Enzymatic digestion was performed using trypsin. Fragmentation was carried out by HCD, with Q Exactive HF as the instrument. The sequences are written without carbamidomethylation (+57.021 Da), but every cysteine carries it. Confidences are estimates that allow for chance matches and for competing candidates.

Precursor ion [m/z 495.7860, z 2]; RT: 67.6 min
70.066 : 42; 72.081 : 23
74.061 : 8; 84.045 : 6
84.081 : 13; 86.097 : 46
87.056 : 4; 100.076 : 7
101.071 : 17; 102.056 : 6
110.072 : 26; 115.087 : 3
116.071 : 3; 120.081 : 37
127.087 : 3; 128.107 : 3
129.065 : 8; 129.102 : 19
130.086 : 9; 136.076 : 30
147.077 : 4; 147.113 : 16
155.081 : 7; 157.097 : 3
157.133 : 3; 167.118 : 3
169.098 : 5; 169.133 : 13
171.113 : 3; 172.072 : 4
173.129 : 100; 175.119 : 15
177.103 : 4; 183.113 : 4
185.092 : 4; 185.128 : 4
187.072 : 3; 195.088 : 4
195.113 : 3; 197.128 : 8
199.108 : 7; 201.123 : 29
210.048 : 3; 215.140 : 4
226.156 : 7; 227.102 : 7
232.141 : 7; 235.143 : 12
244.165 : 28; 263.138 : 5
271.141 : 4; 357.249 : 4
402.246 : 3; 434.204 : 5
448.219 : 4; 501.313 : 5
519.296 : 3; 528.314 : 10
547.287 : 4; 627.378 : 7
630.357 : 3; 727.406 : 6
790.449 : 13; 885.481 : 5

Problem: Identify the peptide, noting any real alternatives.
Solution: TVYVGNLPK
How sure: very high

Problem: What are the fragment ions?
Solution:
70.07	imm P
72.08	imm V
74.06	a1
84.08	imm K-NH3
86.10	imm L/I
87.06	imm N
129.10	y1-H2O
130.09	y1-NH3
136.08	imm Y
147.11	y1
157.10	int(VG)
172.07	int(GN)
173.13	a2
183.11	b2-H2O
201.12	b2
226.16	y2-H2O
235.14	int(VY-CO)
244.17	y2
263.14	int(VY)
271.14	int(VGN)
357.25	y3
434.20	int(YVGN)
528.31	y5
627.38	y6
790.45	y7

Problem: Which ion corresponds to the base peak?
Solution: m/z 173.129 represents a2, namely the first 2 residues (TV), charge 1+, minus CO.